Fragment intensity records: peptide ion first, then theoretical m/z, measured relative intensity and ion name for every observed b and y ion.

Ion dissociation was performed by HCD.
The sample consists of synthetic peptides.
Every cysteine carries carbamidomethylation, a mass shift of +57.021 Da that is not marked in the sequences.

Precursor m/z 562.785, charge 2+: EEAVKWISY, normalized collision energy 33
182.0812 100 y1
259.0925 17 b2
269.1132 72 y2
330.1296 11 b3
382.1973 2 y3
429.1980 5 b4
557.2930 1 b5
568.2766 4 y4
696.3715 29 y5
743.3723 12 b6
795.4399 8 y6
856.4564 6 b7
866.4771 11 y7
943.4883 6 b8

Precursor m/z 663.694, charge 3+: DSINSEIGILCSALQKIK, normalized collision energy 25
147.1128 1 y1
203.0663 10 b2
316.1503 5 b3
430.1932 3 b4
517.2253 1 b5
530.8128 1 y9^2+
615.8655 10 y11^2+
672.4076 11 y12^2+
736.9289 11 y13^2+
780.4449 36 y14^2+
837.4664 100 y15^2+
894.0084 22 y16^2+
947.5342 2 y8
1060.6183 1 y9

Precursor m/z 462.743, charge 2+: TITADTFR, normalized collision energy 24
215.1390 24 b2
316.1867 3 b3
355.6770 3 y6^2+
423.2350 4 y3
538.2620 7 y4
609.2991 11 y5
710.3468 100 y6

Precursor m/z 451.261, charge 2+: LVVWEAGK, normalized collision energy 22
204.1343 1 y2
213.1598 43 b2
275.1714 2 y3
312.2282 5 b3
345.1845 11 y6^2+
394.7187 1 y7^2+
404.2140 3 y4
590.2933 22 y5
627.3501 1 b5
689.3617 100 y6
788.4301 9 y7

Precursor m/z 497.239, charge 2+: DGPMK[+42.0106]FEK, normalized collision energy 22
147.1128 12 y1
173.0557 5 b2
270.1085 4 b3
276.1554 5 y2
401.1489 2 b4
411.2149 100 y6^2+
423.2238 16 y3
439.7257 19 y7^2+
571.2545 5 b5
593.3293 21 y4
718.3229 2 b6
724.3698 11 y5
821.4226 12 y6
847.3655 5 b7

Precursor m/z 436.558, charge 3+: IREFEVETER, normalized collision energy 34
175.1190 42 y1
270.1924 9 b2
304.1616 13 y2
338.1767 3 b5^2+
399.2350 22 b3
405.2092 67 y3
534.2518 84 y4
546.3035 38 b4
597.7911 3 y9^2+
633.3203 28 y5
675.3461 100 b5
762.3629 2 y6
774.4145 10 b6
903.4570 1 b7

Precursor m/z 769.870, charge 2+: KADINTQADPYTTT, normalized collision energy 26
120.0655 5 y1
200.1394 2 b2
221.1132 47 y2
315.1663 4 b3
322.1609 14 y3
386.2034 1 b7^2+
421.7220 1 b8^2+
428.2504 9 b4
479.2354 10 b9^2+
485.2242 1 y4
527.7618 30 b10^2+
542.2933 5 b5
582.2770 34 y5
609.2935 6 b11^2+
643.3409 8 b6
659.8173 17 b12^2+
697.3039 7 y6
710.3412 3 b13^2+
768.3410 2 y7
771.3995 12 b7
842.4366 17 b8
896.3996 1 y8
957.4636 100 b9
1054.5164 4 b10
1217.5797 33 b11
1318.6273 13 b12

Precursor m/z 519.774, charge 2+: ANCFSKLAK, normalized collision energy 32
147.1128 73 y1
186.0873 69 b2
218.1499 50 y2
331.2340 32 y3
346.1180 43 b3
347.2183 3 y6^2+
427.2336 78 y7^2+
446.7209 1 b8^2+
459.3289 15 y4
484.2551 63 y8^2+
493.1864 3 b4
546.3610 67 y5
580.2184 5 b5
693.4294 90 y6
821.3975 17 b7
853.4600 100 y7
892.4346 13 b8
967.5030 5 y8

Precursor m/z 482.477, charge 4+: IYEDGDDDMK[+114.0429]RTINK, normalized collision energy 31
147.1128 14 y1
261.1557 22 y2
277.1547 12 b2
316.1979 5 y5^2+
374.2398 2 y3
406.1973 3 b3
412.2118 1 y9^3+
437.2669 5 y6^2+
450.5541 3 y10^3+
469.5613 4 y11^3+
475.2875 3 y4
502.7871 20 y7^2+
507.9036 3 y12^3+
521.2242 1 b4
560.3006 26 y8^2+
605.2722 8 y14^3+
617.8141 39 y9^2+
631.3886 4 y5
675.3275 15 y10^2+
693.2726 2 b6
703.8383 46 y11^2+
761.3517 100 y12^2+
825.8730 37 y13^2+
873.5265 2 y6
1004.5670 2 y7

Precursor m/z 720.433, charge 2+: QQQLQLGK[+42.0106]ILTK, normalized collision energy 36
147.1128 37 y1
248.1605 72 y2
257.1244 61 b2
361.2445 73 y3
385.1830 25 b3
474.3286 49 y4
498.2671 8 b4
540.3140 6 b9^2+
644.4341 14 y5
701.4556 100 y6
739.4097 2 b6
814.5397 72 y7
942.5983 34 y8
966.5367 2 b8
1055.6823 30 y9
1183.7408 17 y10

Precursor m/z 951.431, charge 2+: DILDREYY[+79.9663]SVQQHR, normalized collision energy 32
175.1190 44 y1
229.1183 8 b2
312.1779 13 y2
440.2365 10 y3
568.2950 14 y4
613.3304 8 b5
667.3634 5 y5
723.3197 72 y10^2+
742.3730 4 b6
754.3954 8 y6
780.8332 13 y11^2+
837.3752 11 y12^2+
864.3749 4 b13^2+
893.9172 100 y13^2+
1148.4659 3 b8
1160.4884 8 y8
1289.5310 8 y9
1334.5664 4 b10
1462.6250 6 b11
1590.6836 5 b12
1727.7424 5 b13

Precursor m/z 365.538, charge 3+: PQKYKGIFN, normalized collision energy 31
133.0608 100 y1
226.1186 53 b2
280.1292 6 y2
323.1896 13 b5^2+
351.7003 11 b6^2+
354.2136 10 b3
408.2423 70 b7^2+
481.7766 28 b8^2+
499.2769 6 y8^2+
517.2769 12 b4
645.3719 7 b5
702.3933 13 b6
815.4774 7 b7

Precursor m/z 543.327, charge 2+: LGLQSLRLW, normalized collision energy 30
171.1128 21 b2
205.0972 41 y1
284.1969 15 b3
318.1812 16 y2
384.7400 5 b7^2+
401.7321 8 y6^2+
412.2554 8 b4
441.2820 2 b8^2+
458.2742 9 y7^2+
474.2823 18 y3
486.7849 2 y8^2+
499.2875 2 b5
587.3664 22 y4
674.3984 100 y5
768.4727 11 b7
802.4570 75 y6
881.5567 8 b8
915.5411 11 y7
972.5625 42 y8

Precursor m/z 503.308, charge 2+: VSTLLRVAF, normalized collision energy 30
166.0863 40 y1
187.1077 35 b2
237.1234 13 y2
288.1554 5 b3
335.7159 7 b6^2+
359.7342 11 y6^2+
410.2580 4 y7^2+
492.2929 28 y4
605.3770 90 y5
670.4246 15 b6
718.4610 59 y6
769.4930 8 b7
819.5087 100 y7
840.5302 18 b8
906.5407 87 y8